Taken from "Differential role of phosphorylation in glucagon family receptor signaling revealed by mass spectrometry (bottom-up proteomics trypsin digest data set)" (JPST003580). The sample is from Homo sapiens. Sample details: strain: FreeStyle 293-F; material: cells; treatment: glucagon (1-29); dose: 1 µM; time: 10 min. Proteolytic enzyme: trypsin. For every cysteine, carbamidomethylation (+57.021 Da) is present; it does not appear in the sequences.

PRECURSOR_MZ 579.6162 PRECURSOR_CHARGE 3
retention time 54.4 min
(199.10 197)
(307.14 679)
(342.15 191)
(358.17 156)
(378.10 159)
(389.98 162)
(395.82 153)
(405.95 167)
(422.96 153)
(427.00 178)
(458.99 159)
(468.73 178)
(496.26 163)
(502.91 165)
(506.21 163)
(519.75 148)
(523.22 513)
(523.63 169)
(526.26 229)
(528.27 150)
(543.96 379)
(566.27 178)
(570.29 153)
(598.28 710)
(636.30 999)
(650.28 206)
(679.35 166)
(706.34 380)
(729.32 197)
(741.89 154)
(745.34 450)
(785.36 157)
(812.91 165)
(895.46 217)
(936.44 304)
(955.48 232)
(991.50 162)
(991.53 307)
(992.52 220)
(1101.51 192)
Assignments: y(2) +CK = 307.14 | y(4) +TD = 523.22 | y(5) +I = 636.30 | b(6) = 706.34 | b(9) +FTF = 1101.51 | b(5)-NH3 = 526.26 | b(8)-H2O = 936.44 | b(8)-H2O 2+ = 468.73
Proposed sequence: KIGDEYFTFITDCK - 0.90
Modified residues: only the fixed ones | Molecular formula: C79H117N17O25S | Mass error: +8.1 ppm | Matched intensity: 34% | Bond coverage: 4 of 13 | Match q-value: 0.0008 | Taxon: Homo sapiens | Residues the ladder does not order: K1-Y6, F7-F9, T11-D12, C13-K14